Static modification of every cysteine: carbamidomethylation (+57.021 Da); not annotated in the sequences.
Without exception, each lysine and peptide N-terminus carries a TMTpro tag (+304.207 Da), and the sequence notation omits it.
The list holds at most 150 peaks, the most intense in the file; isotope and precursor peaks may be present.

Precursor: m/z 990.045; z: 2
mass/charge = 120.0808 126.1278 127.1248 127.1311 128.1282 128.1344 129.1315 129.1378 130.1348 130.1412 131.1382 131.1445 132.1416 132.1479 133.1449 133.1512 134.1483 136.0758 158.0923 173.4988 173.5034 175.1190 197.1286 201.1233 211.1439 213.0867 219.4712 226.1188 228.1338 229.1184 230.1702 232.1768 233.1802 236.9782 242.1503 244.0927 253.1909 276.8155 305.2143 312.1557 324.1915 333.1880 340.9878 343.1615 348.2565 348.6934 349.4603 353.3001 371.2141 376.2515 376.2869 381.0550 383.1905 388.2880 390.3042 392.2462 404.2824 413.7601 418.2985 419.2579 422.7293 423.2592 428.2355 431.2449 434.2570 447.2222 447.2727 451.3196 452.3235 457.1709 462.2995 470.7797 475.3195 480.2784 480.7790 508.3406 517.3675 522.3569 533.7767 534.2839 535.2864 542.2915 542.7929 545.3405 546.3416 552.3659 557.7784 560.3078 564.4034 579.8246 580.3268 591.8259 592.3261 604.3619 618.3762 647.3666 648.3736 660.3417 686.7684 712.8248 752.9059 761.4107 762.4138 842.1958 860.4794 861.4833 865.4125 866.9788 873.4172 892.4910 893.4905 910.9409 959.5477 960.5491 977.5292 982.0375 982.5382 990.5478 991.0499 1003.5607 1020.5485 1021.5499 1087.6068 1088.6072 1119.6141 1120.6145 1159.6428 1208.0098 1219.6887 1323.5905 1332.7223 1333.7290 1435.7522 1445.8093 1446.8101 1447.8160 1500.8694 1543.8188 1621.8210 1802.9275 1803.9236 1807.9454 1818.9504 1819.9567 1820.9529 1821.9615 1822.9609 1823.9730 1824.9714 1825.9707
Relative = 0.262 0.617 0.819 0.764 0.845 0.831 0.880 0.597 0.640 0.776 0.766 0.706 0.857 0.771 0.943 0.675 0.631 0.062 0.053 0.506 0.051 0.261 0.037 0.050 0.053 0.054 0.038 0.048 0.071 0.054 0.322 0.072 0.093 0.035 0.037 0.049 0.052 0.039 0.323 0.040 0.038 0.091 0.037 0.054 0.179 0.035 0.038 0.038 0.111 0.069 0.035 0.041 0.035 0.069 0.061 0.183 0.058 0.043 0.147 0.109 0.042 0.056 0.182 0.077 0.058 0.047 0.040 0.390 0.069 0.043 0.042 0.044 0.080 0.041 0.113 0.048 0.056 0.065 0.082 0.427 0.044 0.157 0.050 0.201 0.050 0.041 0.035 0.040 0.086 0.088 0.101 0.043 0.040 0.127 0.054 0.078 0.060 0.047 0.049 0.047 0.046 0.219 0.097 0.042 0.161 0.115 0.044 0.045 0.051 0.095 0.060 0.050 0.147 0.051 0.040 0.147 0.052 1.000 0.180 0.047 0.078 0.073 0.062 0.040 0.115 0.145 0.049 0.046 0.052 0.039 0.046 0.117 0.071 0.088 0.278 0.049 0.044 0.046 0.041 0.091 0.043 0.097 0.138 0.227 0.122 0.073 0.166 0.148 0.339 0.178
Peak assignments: 175.12 is y1 +R, 333.19 is y3 +AS, 545.34 is y5 +VL, 892.49 is y8 +AFE, 1020.55 is y9 +Q, 1119.61 is y10 +V, 560.31 is y10 2+, 1332.72 is y12 +NV, 1445.81 is y13 +I, 419.26 is b1 +N, 534.28 is b2 +D, 647.37 is b3 +I, 761.41 is b4 +N, 860.48 is b5 +V, 959.55 is b6 +V, 1087.61 is b7 +Q, 158.09 is y1-NH3, 1543.82 is y14-NH3, 343.16 is internal DIN, 447.22 is internal AFEV, 120.08 is immonium F, 305.21 is cleaved tag, 126.13 is reporter, 127.12 is reporter, 127.13 is reporter, 128.13 is reporter, 128.13 is reporter, 129.13 is reporter, 129.14 is reporter, 130.13 is reporter, 130.14 is reporter, 131.14 is reporter, 131.14 is reporter, 132.14 is reporter, 132.15 is reporter, 133.14 is reporter, 133.15 is reporter, 134.15 is reporter, 535.29 is b2 iso1, 546.34 is y5 iso1, 648.37 is b3 iso1, 762.41 is b4 iso1, 861.48 is b5 iso1, 893.49 is y8 iso1, 960.55 is b6 iso1, 1021.55 is y9 iso1, 1088.61 is b7 iso1, 1120.61 is y10 iso1
Proposed peptide: NDINVVQAFEVLASR [almost certain]
PTMs: only the fixed ones
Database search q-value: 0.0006
Protein match: Rab7b, member RAS oncogene family (Rab7b, A0A8I5ZVT9)
Precursor neutral mass: 1978.075 Da

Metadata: This one is from Rattus norvegicus. The sample: material: whole brain. The peptides result from digestion with trypsin. Instrument: Orbitrap Fusion (fragmentation by HCD).